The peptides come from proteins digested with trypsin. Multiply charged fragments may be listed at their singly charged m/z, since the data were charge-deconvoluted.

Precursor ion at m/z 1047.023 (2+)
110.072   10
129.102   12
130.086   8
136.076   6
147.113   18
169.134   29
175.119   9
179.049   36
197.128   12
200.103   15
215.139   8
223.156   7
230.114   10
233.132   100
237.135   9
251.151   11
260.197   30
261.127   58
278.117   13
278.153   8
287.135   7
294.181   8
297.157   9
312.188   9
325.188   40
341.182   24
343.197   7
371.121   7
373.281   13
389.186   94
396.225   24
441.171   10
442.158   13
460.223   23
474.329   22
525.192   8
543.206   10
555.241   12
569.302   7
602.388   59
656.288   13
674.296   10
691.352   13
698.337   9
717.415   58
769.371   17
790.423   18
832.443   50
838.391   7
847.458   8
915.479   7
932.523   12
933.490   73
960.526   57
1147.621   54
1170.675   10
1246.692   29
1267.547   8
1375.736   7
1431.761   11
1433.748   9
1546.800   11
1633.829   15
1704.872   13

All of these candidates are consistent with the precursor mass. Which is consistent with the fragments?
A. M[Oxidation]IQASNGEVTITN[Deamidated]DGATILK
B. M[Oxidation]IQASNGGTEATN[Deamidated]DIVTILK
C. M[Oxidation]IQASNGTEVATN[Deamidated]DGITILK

Best fit: A

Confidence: near certain
Peaks accounted for: y1 +K 147.113, y2 +L 260.197, y3 +I 373.281, y4 +T 474.329, y6 +GA 602.388, y7 +D 717.415, y8 +N[Deamidated] 832.443, y9 +T 933.490, y11 +TI 1147.621, y12 +V 1246.692, y13 +E 1375.736, y15 +NG 1546.800, y16 +S 1633.829, y17 +A 1704.872, b2 +M[Oxidation]I 261.127, b3 +Q 389.186, b4 +A 460.223, y1-18 129.102, y1-17 130.086, y9-18 915.479, b2-64 197.128, b3-64 325.188, b4-64 396.225, a2 233.132, int QA 200.103, int TI 215.139, int GAT 230.114, int QAS 287.135, int GATI 343.197